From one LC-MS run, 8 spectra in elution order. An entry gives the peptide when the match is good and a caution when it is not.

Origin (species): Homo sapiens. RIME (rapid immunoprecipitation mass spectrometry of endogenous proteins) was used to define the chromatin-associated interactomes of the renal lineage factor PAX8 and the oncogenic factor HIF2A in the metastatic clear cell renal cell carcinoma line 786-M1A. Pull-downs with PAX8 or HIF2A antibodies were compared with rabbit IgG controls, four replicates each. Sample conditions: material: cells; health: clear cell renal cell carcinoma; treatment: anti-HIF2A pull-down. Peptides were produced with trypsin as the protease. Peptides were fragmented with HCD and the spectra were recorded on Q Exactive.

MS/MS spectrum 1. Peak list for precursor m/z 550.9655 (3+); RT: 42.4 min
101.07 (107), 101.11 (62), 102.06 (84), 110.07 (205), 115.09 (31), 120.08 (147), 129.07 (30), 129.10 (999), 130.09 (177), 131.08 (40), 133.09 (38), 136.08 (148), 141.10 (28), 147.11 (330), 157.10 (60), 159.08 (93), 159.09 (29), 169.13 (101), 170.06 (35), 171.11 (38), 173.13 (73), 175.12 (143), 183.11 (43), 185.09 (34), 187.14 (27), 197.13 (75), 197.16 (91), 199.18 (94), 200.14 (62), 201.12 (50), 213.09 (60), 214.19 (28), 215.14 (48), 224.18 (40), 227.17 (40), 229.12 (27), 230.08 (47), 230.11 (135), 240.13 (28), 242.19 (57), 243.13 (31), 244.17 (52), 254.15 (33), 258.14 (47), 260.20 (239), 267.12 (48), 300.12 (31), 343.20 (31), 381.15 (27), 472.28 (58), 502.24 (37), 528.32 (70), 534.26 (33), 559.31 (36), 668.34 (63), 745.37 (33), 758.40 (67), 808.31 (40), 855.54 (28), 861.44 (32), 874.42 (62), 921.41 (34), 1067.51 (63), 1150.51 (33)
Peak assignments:
mz,ion
147.11,y1 +K
260.20,y2 +I
472.28,y4 +PD
559.31,y5 +S
758.40,y7 +AQ
1067.51,y10 +N(+0.98)GH
534.26,y10²⁺
242.19,b2 +KI
129.10,y1-H2O
130.09,y1-NH3
224.18,b2-H2O
101.11,a1
214.19,a2
230.11,internal-SAA
300.12,internal-SPD
343.20,internal-ISAA
381.15,internal-N(+0.98)GHA
101.07,imm(Q)
110.07,imm(H)
Sequence: KISAALN(+0.98)GHAQSPDIK [0.85]
Elemental formula: C71H119N21O24
Calculated monoisotopic mass: 1649.8737 Da
Observed mass: 1649.875 Da

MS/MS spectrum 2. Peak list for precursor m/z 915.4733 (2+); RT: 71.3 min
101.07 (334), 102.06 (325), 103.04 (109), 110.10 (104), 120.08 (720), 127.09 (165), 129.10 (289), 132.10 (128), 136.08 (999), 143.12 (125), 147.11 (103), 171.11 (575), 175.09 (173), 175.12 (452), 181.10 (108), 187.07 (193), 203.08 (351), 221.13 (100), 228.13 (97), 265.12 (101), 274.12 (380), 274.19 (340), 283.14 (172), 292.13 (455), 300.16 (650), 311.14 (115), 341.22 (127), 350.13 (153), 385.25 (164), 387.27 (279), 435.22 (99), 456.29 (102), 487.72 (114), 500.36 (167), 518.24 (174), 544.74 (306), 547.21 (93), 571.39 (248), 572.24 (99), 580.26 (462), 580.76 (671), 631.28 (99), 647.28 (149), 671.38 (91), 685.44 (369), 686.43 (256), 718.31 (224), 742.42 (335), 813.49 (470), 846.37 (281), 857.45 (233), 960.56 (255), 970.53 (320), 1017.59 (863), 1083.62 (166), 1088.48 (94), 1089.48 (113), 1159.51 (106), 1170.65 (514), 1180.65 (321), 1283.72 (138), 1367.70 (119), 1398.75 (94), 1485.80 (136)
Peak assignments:
mz,ion
175.12,y1 +R
385.25,y3 +PL
456.29,y4 +A
671.38,y6 +QS
742.42,y7 +A
857.45,y8 +D
970.53,y9 +L
1083.62,y10 +L
1170.65,y11 +S
1398.75,y13 +DI
1485.80,y14 +S
203.08,b2 +AM
274.12,b3 +A
547.21,b6 +ASD
175.09,a2
300.16,internal-LDA
101.07,imm(Q)
Sequence: AMAASDISLLDAQSAPLR [0.99]
Elemental formula: C77H132N22O27S
Calculated monoisotopic mass: 1828.9353 Da
Observed mass: 1828.932 Da

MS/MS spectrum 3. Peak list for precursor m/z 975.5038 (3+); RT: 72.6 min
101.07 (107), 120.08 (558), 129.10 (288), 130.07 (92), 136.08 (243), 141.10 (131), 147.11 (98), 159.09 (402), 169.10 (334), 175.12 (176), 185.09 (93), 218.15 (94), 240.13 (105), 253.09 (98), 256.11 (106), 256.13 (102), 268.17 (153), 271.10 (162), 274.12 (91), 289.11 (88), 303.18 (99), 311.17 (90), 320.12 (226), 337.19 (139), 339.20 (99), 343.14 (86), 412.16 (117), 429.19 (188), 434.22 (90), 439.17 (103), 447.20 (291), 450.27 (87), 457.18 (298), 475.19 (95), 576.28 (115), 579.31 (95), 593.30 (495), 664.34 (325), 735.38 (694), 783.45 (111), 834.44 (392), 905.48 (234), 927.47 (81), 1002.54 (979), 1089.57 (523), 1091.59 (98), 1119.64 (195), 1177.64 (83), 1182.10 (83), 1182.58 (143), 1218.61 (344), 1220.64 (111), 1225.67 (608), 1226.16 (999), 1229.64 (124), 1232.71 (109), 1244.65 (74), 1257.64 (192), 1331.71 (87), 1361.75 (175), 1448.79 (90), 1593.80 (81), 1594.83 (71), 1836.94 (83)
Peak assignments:
mz,ion
175.12,y1 +R
593.30,y5
664.34,y6 +A
735.38,y7 +A
834.44,y8 +V
905.48,y9 +A
1002.54,y10 +P
1089.57,y11 +S
1218.61,y12 +E
1331.71,y13 +I
1225.67,y24²⁺
289.11,b4
475.19,b5 +W
1257.64,b12
576.28,y5-NH3
271.10,b4-H2O
457.18,b5-H2O
447.20,a5
1229.64,a12
141.10,internal-PA-CO
169.10,internal-PA
185.09,internal-SP
240.13,internal-PAA
256.11,internal-SW-H2O
256.13,internal-SPA
268.17,internal-PAV
274.12,internal-SW
311.17,internal-AAPA
337.19,internal-PPAA
339.20,internal-PAVA
450.27,internal-PPAAI
579.31,internal-PPAAIE
136.08,imm(Y)
159.09,imm(W)
1226.16,y24²⁺ isotope
Sequence: GGSSWPGYVRPLPPAAIESPAVAAPAYSR [0.90]
Elemental formula: C134H202N36O38
Calculated monoisotopic mass: 2923.4981 Da
Observed mass: 2923.490 Da

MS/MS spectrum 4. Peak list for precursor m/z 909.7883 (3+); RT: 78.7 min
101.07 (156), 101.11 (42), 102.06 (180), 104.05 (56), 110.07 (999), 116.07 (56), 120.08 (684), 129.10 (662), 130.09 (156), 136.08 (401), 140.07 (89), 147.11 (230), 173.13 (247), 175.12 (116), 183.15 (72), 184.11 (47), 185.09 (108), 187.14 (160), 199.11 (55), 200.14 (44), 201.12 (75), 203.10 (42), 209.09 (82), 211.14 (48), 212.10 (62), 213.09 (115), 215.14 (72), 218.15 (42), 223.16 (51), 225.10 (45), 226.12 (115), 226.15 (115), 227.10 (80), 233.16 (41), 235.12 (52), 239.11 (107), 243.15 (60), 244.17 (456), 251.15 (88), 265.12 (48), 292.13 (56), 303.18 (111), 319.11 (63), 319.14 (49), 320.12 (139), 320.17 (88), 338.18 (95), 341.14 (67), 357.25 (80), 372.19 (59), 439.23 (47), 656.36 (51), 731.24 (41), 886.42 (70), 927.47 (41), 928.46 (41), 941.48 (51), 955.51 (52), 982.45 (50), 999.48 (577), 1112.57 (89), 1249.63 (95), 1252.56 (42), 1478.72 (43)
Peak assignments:
mz,ion
175.12,y1 +R
303.18,y2 +Q
999.48,y8
1112.57,y9 +L
1249.63,y10 +H
243.15,b2 +NK
372.19,b3 +E
1252.56,b10
1478.72,b12 +IL
982.45,y8-NH3
226.12,b2-NH3
183.15,internal-LP-CO
184.11,internal-PN-CO
211.14,internal-LP
212.10,internal-PN
223.16,internal-LH-CO
251.15,internal-LH
439.23,internal-PNLN
101.07,imm(Q)
101.11,imm(K)
102.06,imm(E)
110.07,imm(H)
120.08,imm(F)
136.08,imm(Y)
Sequence: NKEQQNAFYEILHLPNLNEEQR [0.90]
Elemental formula: C119H183N35O39
Calculated monoisotopic mass: 2726.3412 Da
Observed mass: 2726.343 Da

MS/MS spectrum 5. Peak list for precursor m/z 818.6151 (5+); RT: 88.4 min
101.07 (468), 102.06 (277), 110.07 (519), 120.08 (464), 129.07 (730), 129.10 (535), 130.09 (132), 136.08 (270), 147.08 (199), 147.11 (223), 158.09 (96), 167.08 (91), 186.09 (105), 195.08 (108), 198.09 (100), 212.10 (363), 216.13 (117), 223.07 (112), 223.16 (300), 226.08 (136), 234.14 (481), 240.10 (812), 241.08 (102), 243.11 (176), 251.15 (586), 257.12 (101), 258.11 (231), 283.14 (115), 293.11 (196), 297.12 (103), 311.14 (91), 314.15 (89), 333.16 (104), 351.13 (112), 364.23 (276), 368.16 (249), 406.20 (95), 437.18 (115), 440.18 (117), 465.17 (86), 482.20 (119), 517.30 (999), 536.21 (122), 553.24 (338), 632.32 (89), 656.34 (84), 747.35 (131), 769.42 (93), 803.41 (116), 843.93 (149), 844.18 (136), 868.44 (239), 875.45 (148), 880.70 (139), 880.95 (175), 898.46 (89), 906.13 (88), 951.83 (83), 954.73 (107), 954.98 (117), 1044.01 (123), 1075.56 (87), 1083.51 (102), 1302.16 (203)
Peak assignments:
mz,ion
147.11,y1 +K
234.14,y2 +S
517.30,y5 +PSV
632.32,y6 +D
747.35,y7 +D
875.45,y8 +K
1075.56,y10 +SL
1302.16,y23²⁺
868.44,y23³⁺
906.13,y24³⁺ +L
258.11,b2 +EQ
129.10,y1-H2O
130.09,y1-NH3
216.13,y2-H2O
240.10,b2-H2O
241.08,b2-NH3
368.16,b3-H2O
482.20,b4-H2O
553.24,b5-H2O
102.06,a1
158.09,internal-NA-CO
186.09,internal-NA
212.10,internal-PN
223.16,internal-LH-CO
243.11,internal-QN
251.15,internal-LH
257.12,internal-QQ
283.14,internal-FY-CO
293.11,internal-YE
311.14,internal-FY
314.15,internal-QNA
333.16,internal-NAF
364.23,internal-ILH
406.20,internal-YEI
440.18,internal-FYE
101.07,imm(Q)
110.07,imm(H)
120.08,imm(F)
136.08,imm(Y)
Sequence: EQQNAFYEILHLPNLTEEQRN(+0.98)GFIQSLKDDPSVSK [0.55] / EQQNAFYEILHLPNLTEEQRNGFIQSLKDDPSVSK via the M+1 peak [0.20] / EQQNAFYEILHLPN(+0.98)LTEEQRNGFIQSLKDDPSVSK [0.10]
Observed mass: 4088.039 Da

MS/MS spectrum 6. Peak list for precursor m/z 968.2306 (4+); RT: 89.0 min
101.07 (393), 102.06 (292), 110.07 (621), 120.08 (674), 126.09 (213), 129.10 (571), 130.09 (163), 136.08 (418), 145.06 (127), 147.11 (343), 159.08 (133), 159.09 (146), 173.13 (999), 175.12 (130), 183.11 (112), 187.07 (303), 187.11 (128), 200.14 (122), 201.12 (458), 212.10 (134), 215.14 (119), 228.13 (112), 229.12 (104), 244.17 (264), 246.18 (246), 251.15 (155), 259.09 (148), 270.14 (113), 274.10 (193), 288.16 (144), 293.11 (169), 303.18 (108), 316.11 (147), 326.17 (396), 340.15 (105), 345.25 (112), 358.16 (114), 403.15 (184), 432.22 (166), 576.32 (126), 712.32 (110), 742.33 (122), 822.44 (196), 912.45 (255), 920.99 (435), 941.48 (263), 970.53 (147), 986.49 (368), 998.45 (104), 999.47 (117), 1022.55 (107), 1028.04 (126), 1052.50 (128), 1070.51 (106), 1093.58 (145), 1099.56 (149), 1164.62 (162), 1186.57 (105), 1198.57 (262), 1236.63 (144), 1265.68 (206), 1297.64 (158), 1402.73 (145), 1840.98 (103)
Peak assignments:
mz,ion
147.11,y1 +K
246.18,y2 +V
345.25,y3 +V
173.13,y3²⁺
822.44,y7
1022.55,y9 +SI
1093.58,y10 +A
1164.62,y11 +A
1265.68,y12 +T
1402.73,y13 +H
1840.98,y17
920.99,y17²⁺
970.53,y18²⁺ +V
1028.04,y19²⁺ +D
201.12,b2 +SL
288.16,b3 +S
742.33,b6 +MWH
1070.51,b10
1198.57,b11 +Q
1297.64,b12 +V
129.10,y1-H2O
130.09,y1-NH3
183.11,b2-H2O
270.14,b3-H2O
1052.50,b10-H2O
145.06,internal-SG
159.08,internal-GT
187.07,internal-GE
187.11,internal-VS
200.14,internal-QV-CO
228.13,internal-QV
229.12,internal-LD
251.15,internal-LH
259.09,internal-EE
274.10,internal-SGE
293.11,internal-YE
316.11,internal-GEE
326.17,internal-PLD
340.15,internal-ELD-H2O
358.16,internal-ELD
403.15,internal-SGEE
576.32,internal-PLDLH
101.07,imm(Q)
102.06,imm(E)
110.07,imm(H)
136.08,imm(Y)
159.09,imm(W)
Sequence: SLSMWHGLGTQVSGEELDVPLDLHTAASIGQYEVVK via the M+3 peak [0.90]
Elemental formula: C171H268N44O56S
Calculated monoisotopic mass: 3865.9197 Da
Observed mass: 3868.893 Da (M+3 peak)

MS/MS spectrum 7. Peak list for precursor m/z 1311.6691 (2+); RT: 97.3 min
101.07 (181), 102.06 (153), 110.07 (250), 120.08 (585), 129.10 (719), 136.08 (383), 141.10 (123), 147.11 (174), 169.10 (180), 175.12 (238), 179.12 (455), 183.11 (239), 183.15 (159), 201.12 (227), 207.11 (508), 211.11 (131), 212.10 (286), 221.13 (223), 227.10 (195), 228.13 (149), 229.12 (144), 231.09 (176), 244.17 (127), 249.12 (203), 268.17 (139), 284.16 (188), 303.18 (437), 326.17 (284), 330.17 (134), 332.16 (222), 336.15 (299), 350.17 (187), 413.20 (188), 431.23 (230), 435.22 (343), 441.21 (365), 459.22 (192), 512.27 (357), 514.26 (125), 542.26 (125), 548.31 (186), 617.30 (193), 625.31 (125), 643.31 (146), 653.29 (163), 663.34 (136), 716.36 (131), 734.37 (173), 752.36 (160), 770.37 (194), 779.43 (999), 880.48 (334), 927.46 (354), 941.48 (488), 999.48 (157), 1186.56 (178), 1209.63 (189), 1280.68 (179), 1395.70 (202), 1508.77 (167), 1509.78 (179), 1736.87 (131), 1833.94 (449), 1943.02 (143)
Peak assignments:
mz,ion
147.11,y1 +K
512.27,y4 +TTY
779.43,y7 +PAV
880.48,y8 +T
1209.63,y11 +SEL
1280.68,y12 +A
1395.70,y13 +D
1508.77,y14 +I
1833.94,y17 +PEV
249.12,b2 +TF
350.17,b3 +T
129.10,y1-H2O
332.16,b3-H2O
431.23,b4-H2O
514.26,b5-H2O
643.31,b6-H2O
663.34,b12-NH3²⁺
221.13,a2
268.17,internal-PAV
284.16,internal-TVT(-18.01)
326.17,internal-PEV
413.20,internal-TVT(-18.01)E
102.06,imm(E)
120.08,imm(F)
136.08,imm(Y)
1509.78,y14 isotope
Sequence: TFTVT(-18.01)EKPEVIDASELTPAVTTYK [0.80] / TFTVTE(-18.01)KPEVIDASELTPAVTTYK [0.05]
Too few site-determining ions to place the modification firmly.
Observed mass: 2621.324 Da

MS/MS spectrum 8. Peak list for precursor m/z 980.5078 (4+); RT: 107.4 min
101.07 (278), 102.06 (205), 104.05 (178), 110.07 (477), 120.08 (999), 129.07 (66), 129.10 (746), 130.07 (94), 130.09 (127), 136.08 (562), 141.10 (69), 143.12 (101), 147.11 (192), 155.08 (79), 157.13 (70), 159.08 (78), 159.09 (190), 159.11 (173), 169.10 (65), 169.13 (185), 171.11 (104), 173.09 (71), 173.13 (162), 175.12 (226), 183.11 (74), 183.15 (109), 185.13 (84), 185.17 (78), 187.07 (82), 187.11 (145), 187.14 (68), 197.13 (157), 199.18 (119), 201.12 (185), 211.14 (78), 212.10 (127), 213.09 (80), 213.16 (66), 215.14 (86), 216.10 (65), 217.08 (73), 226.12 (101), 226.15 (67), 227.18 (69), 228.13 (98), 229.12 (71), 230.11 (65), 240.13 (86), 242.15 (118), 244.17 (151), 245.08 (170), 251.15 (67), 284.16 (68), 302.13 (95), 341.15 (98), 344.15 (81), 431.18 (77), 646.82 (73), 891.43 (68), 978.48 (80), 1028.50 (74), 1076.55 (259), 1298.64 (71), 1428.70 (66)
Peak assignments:
mz,ion
175.12,y1 +R
891.43,y7
1028.50,y8 +H
978.48,y17²⁺
1076.55,y19²⁺ +PV
187.07,b2 +EG
341.15,b4-H2O
646.82,b13-H2O²⁺
102.06,a1
159.08,a2
212.10,internal-GTA-H2O
216.10,internal-AGS
230.11,internal-GTA
242.15,internal-LAG
284.16,internal-PVS
101.07,imm(Q)
104.05,imm(M)
110.07,imm(H)
120.08,imm(F)
Sequence: EGTAMLLEHLAGSLASAIPVSTQLDIAAQHHLFMMGR via the M+2 peak [0.60]
Observed mass: 3918.002 Da (M+2 peak)